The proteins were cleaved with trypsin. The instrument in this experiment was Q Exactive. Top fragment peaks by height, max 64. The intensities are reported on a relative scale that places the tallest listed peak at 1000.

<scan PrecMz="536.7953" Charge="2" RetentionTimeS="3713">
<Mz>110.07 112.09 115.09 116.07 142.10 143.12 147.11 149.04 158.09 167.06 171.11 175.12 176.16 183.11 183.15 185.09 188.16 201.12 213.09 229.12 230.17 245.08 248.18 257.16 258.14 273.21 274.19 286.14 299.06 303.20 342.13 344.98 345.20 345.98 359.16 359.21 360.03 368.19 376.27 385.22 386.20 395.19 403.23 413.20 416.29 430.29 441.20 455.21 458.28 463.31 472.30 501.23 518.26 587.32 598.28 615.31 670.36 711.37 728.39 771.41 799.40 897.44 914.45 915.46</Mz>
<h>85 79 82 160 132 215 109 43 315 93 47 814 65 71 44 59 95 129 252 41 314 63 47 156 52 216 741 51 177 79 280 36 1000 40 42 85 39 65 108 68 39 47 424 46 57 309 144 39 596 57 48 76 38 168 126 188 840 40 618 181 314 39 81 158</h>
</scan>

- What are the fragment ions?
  {"y1 +R": 175.12, "y2 +V": 274.19, "y3 +E": 403.23, "y4 +D": 518.26, "y5 +P": 615.31, "y6 +L": 728.39, "b1 +[TMT6plex]-D": 345.20, "b2 +L": 458.28, "b4 +PD": 670.36, "b5 +E": 799.40, "y1-NH3": 158.09, "y2-NH3": 257.16, "y3-H2O": 385.22, "y3-NH3": 386.20, "y4-NH3": 501.23, "y5-NH3": 598.28, "y6-NH3": 711.37, "a2": 430.29, "a5": 771.41, "internal-PD-CO": 185.09, "internal-EV-CO": 201.12, "internal-PD": 213.09, "internal-EV": 229.12, "internal-DE": 245.08, "internal-PDE": 342.13, "internal-PDEV": 441.20, "internal-LPDE": 455.21, "Imm-R-NH3": 112.09, "cleaved tag": 230.17}

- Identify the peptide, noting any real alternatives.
  1. [TMT6plex]-DLPDEVR | 99%

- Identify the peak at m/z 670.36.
  The ion b4 gives the peak at m/z 670.36; it corresponds to the first 4 residues (DLPD), charge 1+.